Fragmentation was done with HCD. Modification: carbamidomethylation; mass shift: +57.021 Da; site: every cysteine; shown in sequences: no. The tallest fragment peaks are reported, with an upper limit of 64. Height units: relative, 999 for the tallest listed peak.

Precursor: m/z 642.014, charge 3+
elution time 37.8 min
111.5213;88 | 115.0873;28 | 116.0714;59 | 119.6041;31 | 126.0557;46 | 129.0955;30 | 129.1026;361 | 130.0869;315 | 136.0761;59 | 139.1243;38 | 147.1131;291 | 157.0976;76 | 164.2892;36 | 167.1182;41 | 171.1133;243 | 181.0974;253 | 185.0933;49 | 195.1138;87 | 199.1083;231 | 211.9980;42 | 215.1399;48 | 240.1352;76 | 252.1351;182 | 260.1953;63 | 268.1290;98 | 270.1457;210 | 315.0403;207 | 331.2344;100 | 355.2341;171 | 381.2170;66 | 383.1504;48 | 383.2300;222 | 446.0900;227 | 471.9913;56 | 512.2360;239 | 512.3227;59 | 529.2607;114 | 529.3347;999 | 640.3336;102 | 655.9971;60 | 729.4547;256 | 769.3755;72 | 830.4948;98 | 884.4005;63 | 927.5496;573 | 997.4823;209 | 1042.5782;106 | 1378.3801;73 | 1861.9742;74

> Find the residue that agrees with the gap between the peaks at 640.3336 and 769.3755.
They sit 129.0419 apart, and that matches glutamate (E) (residue mass 129.0426).

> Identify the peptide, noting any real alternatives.
PPSTEKEIDPTSIPTAIK (confidence 0.99)

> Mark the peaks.
m/z 147.1131: y1
m/z 260.1953: y2
m/z 331.2344: y3
m/z 529.3347: y5
m/z 729.4547: y7
m/z 830.4948: y8
m/z 927.5496: y9
m/z 1042.5782: y10
m/z 195.1138: b2
m/z 512.2360: b5
m/z 640.3336: b6
m/z 769.3755: b7
m/z 997.4823: b9
m/z 129.1026: y1-H2O
m/z 130.0869: y1-NH3
m/z 167.1182: a2
m/z 157.0976: int PS-CO
m/z 171.1133: int PT-CO
m/z 181.0974: int PT-H2O
m/z 185.0933: int PS
m/z 199.1083: int PT
m/z 252.1351: int PTA-H2O
m/z 270.1457: int PTA
m/z 383.2300: int IPTA